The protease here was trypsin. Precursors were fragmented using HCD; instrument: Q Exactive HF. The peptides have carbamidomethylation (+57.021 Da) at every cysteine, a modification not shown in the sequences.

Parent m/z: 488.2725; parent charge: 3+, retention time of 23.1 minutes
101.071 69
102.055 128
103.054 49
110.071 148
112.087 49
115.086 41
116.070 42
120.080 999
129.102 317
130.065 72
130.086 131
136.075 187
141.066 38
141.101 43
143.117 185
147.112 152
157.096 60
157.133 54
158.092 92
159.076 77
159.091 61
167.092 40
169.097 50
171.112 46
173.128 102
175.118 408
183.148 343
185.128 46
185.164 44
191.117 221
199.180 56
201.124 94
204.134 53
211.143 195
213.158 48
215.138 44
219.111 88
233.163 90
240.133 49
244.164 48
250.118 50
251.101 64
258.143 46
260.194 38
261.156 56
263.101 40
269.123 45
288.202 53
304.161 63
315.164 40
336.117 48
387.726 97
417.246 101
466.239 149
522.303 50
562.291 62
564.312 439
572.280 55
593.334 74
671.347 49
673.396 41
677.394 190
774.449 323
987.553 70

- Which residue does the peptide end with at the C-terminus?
  R, arginine.

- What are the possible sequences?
  AFTGVGGVPLFIER - 99%

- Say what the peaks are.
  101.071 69 ?
102.055 128 imm. E
103.054 49 ?
110.071 148 ?
112.087 49 imm. R-NH3
115.086 41 ?
116.070 42 ?
120.080 999 imm. F
129.102 317 internal GV-CO
130.065 72 ?
130.086 131 ?
136.075 187 ?
141.066 38 internal TG-H2O
141.101 43 ?
143.117 185 ?
147.112 152 ?
157.096 60 internal GV
157.133 54 ?
158.092 92 y1-NH3
159.076 77 internal TG
159.091 61 ?
167.092 40 ?
169.097 50 ?
171.112 46 ?
173.128 102 ?
175.118 408 y1
183.148 343 internal PL-CO
185.128 46 ?
185.164 44 ?
191.117 221 a2
199.180 56 ?
201.124 94 ?
204.134 53 ?
211.143 195 internal PL
213.158 48 ?
215.138 44 ?
219.111 88 b2
233.163 90 internal LF-CO
240.133 49 internal TGV-H2O
244.164 48 ?
250.118 50 ?
251.101 64 ?
258.143 46 internal TGV
260.194 38 ?
261.156 56 internal LF
263.101 40 ?
269.123 45 ?
288.202 53 ?
304.161 63 y2
315.164 40 internal TGVG
336.117 48 ?
387.726 97 y6 2+
417.246 101 y3
466.239 149 ?
522.303 50 ?
562.291 62 ?
564.312 439 y4
572.280 55 b7-H2O
593.334 74 ?
671.347 49 b8-H2O
673.396 41 ?
677.394 190 y5
774.449 323 y6
987.553 70 y9

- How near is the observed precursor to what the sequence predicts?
  The computed m/z is 488.2733; the error is therefore -1.6 ppm.

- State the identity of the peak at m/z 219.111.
  m/z 219.111, ion b2, the first 2 residues (AF), charge 1+.